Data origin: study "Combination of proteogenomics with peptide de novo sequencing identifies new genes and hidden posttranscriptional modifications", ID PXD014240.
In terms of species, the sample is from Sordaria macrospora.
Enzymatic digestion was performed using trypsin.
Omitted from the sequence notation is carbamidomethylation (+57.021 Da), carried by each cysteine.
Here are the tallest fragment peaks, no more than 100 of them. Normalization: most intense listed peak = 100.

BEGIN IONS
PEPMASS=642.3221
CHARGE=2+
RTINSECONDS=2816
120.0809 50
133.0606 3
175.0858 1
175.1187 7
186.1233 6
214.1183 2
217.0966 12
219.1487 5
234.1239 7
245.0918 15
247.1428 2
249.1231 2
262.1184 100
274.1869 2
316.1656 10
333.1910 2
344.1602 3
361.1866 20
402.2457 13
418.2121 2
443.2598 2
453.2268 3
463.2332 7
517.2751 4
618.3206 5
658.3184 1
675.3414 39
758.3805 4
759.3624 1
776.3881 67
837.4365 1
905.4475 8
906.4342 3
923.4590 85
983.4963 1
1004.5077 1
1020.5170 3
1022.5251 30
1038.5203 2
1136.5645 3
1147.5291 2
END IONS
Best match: FNVFTGTDQVR
Probability: 99%
Formula: C57H86N16O18
Calculated mass: 1282.6306 Da
Share of listed intensity explained: 91%
Bonds covered: 10 of 10
Protein's organism: Sordaria macrospora
Neutral mass: 1282.630 Da
Annotation: 175.12 (y_1), 274.19 (y_2), 402.25 (y_3), 517.28 (y_4), 618.32 (y_5), 675.34 (y_6), 776.39 (y_7), 923.46 (y_8), 1022.53 (y_9), 1136.56 (y_10), 262.12 (b_2), 361.19 (b_3), 658.32 (y_6-NH3), 758.38 (y_7-H2O), 759.36 (y_7-NH3), 905.45 (y_8-H2O), 906.43 (y_8-NH3), 453.23 (y_8-H2O++), 1004.51 (y_9-H2O), 245.09 (b_2-NH3), 344.16 (b_3-NH3), 234.12 (a_2), 333.19 (a_3), 186.12 (int NV-CO), 214.12 (int NV), 219.15 (int VF-CO), 247.14 (int VF), 249.12 (int FT), 120.08 (F immonium)